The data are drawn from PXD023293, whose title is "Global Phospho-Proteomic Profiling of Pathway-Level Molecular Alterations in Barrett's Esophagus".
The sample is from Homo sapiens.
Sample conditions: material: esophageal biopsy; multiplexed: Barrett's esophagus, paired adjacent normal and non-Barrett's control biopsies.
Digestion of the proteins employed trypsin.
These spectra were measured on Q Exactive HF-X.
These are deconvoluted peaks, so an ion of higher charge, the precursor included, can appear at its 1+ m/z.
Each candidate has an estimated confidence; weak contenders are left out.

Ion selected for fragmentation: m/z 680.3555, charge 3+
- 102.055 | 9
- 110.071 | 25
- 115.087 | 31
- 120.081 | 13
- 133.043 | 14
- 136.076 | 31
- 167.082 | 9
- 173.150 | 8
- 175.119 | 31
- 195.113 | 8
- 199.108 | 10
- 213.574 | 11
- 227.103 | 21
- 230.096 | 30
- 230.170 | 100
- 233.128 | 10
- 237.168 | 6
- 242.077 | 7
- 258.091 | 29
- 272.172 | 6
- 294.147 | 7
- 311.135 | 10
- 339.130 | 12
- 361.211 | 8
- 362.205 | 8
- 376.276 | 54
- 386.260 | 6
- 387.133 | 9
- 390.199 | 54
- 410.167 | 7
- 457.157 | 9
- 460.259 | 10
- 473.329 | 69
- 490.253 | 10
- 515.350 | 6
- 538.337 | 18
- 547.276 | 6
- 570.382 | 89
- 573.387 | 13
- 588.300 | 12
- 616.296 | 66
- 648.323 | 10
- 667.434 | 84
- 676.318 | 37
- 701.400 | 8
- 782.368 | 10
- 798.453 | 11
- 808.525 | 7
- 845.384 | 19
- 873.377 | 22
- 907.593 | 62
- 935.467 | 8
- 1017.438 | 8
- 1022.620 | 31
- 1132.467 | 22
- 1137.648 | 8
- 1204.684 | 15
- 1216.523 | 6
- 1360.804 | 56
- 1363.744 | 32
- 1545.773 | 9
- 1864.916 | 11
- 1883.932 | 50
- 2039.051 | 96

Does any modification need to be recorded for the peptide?
Reportable modification: yes; a TMT 6/10/11-plex tag on the N-terminus and a TMT 6/10/11-plex tag on K12.

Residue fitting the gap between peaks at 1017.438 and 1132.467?
A gap of 115.029 fits aspartate (D), residue mass 115.027.

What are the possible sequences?
[TMT6plex]-MEGEPEDDVYLK[TMT6plex]R - 99%

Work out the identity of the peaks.
imm. E 102.055, imm. Y 136.076, y1+ 175.119, tag ion 230.170, b1+ 361.211, internal PEDD 457.157, b2+ 490.253, y2-NH3+ 515.350, b3+ 547.276, a4+ 648.323, b4+ 676.318, y4+ 808.525, y5+ 907.593, b7+ 1017.438, y6+ 1022.620, b8+ 1132.467, y7+ 1137.648, y9+ 1363.744, p+ 2039.051